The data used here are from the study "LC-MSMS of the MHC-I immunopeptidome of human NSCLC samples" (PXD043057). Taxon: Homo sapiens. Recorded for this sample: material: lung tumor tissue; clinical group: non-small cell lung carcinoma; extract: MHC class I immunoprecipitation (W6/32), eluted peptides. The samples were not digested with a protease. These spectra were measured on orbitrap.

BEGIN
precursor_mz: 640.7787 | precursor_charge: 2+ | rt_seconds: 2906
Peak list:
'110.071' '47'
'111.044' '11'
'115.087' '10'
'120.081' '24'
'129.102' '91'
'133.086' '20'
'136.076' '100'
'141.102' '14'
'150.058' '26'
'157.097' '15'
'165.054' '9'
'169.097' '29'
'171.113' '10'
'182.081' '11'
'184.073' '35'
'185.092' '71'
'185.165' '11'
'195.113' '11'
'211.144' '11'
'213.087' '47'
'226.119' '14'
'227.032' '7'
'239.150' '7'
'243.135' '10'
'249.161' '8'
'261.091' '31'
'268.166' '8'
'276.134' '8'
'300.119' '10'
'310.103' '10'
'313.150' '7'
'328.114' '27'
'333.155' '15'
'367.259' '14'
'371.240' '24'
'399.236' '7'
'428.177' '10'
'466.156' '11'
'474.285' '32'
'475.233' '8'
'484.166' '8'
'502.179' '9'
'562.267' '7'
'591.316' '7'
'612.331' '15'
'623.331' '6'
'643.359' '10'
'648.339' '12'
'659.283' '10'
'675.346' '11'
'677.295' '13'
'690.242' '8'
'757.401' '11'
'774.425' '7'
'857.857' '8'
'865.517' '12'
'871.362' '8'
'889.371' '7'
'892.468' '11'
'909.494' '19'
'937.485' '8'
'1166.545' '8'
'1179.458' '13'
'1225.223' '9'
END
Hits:
1. DPDSSMGKALEM - confident
Chemical formula: C51H85N13O21S2
Calculated monoisotopic mass: 1279.5424 Da
Error: +0.3 ppm
Explained intensity: 25%
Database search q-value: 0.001
Precursor neutral mass: 1279.543 Da
Interpreted peaks: 150.06 is y1, 185.09 is a2, 213.09 is b2, 261.09 is y2-H2O, 300.12 is a3, 310.10 is b3-H2O, 328.11 is b3, 484.17 is b5-H2O, 502.18 is b5, 591.32 is y5, 648.34 is y6, 690.24 is b7, 871.36 is b9-H2O, 889.37 is b9